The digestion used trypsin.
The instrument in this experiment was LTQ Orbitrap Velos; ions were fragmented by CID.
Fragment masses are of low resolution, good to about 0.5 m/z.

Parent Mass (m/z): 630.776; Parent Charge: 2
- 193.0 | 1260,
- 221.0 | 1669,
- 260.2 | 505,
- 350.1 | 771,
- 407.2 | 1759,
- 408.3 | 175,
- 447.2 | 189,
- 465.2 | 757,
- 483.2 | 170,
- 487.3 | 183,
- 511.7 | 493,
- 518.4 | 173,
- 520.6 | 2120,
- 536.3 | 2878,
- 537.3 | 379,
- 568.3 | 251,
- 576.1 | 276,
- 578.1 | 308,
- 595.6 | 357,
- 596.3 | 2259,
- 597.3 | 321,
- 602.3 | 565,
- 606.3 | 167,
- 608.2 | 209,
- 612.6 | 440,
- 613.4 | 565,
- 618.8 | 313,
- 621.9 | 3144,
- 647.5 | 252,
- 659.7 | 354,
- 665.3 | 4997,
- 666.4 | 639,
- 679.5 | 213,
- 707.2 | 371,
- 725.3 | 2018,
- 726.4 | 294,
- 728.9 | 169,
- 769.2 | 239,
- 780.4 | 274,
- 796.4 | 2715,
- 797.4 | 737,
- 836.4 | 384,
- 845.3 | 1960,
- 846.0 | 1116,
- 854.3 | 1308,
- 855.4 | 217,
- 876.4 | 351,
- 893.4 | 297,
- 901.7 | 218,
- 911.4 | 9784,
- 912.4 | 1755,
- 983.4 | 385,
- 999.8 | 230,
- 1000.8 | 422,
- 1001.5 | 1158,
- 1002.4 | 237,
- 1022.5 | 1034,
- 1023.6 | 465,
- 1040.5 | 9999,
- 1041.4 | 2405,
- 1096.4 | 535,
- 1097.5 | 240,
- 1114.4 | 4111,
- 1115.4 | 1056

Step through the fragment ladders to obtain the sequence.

With a charge of 2+, the precursor at m/z 630.776 amounts to 1259.537 Da as a neutral molecule.

y fragments, read from the C-terminus, starting with one water and one proton (19.018):
y2 260.2: +241.2 = tentatively K/Q + L/I, order unknown
y3 407.2: +147.0 = F
y4 536.3: +129.1 = E
y5 665.3: +129.0 = E
y6 796.4: +131.1 = M
y7 911.4: +115.0 = D
y8 1040.5: +129.1 = E
Gap from the last y ion to MH+: 220.0 = tentatively G + Y, order unknown

From the N-terminus, the b series, with one proton (1.007) as its origin:
b2 221.0: +220.0 = tentatively G + Y, order unknown
b3 350.1: +129.1 = E
b4 465.2: +115.1 = D
b5 596.3: +131.1 = M
b6 725.3: +129.0 = E
b7 854.3: +129.0 = E
b8 1001.5: +147.2 = F
b9 1114.4: +112.9 = L/I
What is left from the last b ion to MH+ less water: 128.1 = K/Q

Together the steps give (220.0 Da)EDMEEFL(K/Q), with each open stretch written as its mass. Any L could be I.

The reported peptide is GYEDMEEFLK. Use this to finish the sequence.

220.0 Da is GY, whose residues add up to 220.085.
Total: 1259.538 Da calculated, 1259.537 Da from the precursor.

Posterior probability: 99%
Interpreted peaks:
1040.5,y8
911.4,y7
665.3,y5
1114.4,b9
621.9,precursor-H2O(2+)
536.3,y4
796.4,y6
1041.4,y8 iso1
596.3,b5
520.6,y8(2+)
725.3,b6
407.2,y3
912.4,y7 iso1
221.0,b2
854.3,b7
193.0,a2
1001.5,b8
1115.4,b9 iso1
1022.5,y8-H2O
350.1,b3
465.2,b4
797.4,y6 iso1
666.4,y5 iso1
602.3,y9(2+)
1096.4,b9-H2O
260.2,y2
1023.6,y8-H2O iso1
983.4,b8-H2O
537.3,y4 iso1
707.2,b6-H2O
597.3,b5 iso1
578.1,b5-H2O
893.4,y7-H2O
726.4,b6 iso1
1097.5,b9-H2O iso1
1002.4,b8 iso1
855.4,b7 iso1
447.2,b4-H2O
408.3,y3 iso1